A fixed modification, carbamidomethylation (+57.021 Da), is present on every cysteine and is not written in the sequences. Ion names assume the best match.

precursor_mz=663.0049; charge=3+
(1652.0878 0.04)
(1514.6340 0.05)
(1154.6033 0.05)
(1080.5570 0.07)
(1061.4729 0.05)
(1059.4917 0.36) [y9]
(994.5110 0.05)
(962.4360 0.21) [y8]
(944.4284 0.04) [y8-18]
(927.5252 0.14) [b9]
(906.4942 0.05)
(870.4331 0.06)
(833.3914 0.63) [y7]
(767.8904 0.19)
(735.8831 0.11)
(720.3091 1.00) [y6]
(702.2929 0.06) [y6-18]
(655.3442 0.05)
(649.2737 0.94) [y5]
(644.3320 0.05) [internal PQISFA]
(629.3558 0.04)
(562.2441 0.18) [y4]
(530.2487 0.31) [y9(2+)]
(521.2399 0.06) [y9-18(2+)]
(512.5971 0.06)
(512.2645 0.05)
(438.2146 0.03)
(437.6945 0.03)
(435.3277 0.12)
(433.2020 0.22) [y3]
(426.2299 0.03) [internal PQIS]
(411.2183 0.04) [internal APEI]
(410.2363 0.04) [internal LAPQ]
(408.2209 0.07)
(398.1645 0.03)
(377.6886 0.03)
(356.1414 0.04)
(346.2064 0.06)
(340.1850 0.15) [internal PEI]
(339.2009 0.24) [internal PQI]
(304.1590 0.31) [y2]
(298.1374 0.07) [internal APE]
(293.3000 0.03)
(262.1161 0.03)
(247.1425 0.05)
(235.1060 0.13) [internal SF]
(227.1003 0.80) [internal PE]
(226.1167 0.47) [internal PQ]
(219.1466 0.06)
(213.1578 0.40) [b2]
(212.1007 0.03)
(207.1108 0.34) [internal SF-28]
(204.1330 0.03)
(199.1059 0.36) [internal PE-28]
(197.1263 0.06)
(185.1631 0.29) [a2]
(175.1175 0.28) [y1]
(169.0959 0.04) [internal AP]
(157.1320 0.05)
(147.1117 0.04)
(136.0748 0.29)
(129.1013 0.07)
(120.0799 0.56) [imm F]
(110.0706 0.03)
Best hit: VLAPQISFAPEIASEEER isolated at M+1 (prob. 90%)
Formula: C88H140N22O30; Calculated mass: 1985.0106 Da; Protein: Ribosyldihydronicotinamide dehydrogenase [quinone] (NQO2, P16083); Location: 184-201; Protein's organism: Homo sapiens

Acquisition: Sample: Homo sapiens. Digested with trypsin. Ion dissociation was performed by HCD.